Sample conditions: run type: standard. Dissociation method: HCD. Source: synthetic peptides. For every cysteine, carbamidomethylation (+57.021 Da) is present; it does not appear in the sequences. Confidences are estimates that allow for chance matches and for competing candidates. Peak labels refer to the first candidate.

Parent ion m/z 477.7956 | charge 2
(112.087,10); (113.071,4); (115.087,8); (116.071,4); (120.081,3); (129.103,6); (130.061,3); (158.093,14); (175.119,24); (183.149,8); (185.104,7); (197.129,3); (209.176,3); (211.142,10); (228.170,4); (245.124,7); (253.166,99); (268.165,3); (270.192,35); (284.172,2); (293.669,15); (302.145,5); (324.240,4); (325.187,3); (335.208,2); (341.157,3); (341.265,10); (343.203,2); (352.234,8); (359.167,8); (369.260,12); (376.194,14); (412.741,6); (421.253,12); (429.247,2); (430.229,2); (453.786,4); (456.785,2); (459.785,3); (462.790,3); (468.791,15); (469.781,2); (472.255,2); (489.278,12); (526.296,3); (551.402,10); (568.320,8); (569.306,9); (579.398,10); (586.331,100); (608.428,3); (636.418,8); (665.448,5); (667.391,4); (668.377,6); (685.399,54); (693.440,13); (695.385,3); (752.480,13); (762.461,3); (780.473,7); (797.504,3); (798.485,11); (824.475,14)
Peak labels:
- 586.331: y6+
- 253.166: b2-NH3+
- 685.399: y7+
- 270.192: b2+
- 175.119: y1+
- 293.669: y6++
- 468.791: p-H2O++
- 824.475: y8-NH3+
- 158.093: y1-NH3+
- 376.194: y4+
- 693.440: b7+
- 752.480: a8+
- 421.253: y8++
- 369.260: b3+
- 489.278: y5+
- 551.402: a5+
- 211.142: PL internal
- 341.265: a3+
- 579.398: b5+
- 112.087: imm R-NH3
- 569.306: y6-NH3+
- 636.418: b6+
- 568.320: y6-H2O+
- 359.167: y4-NH3+
- 352.234: b3-NH3+
- 183.149: PL-CO internal
- 245.124: y2-NH3+
- 780.473: b8+
- 412.741: y8-NH3++
- 668.377: y7-NH3+
- 665.448: a7+
- 302.145: y3-NH3+
- 667.391: y7-H2O+
- 197.129: VP internal
- 325.187: PLGG internal
- 268.165: PLG internal
- 608.428: a6+
- 762.461: b8-H2O+
- 343.203: y7++
- 472.255: y5-NH3+
What it could be: {"IRVPLGGSR": "high, 99%"}
Precursor mass error: -0.4 ppm
Bonds covered: 8 of 8
Measured neutral mass: 953.577 Da
Stretches of unproven order: none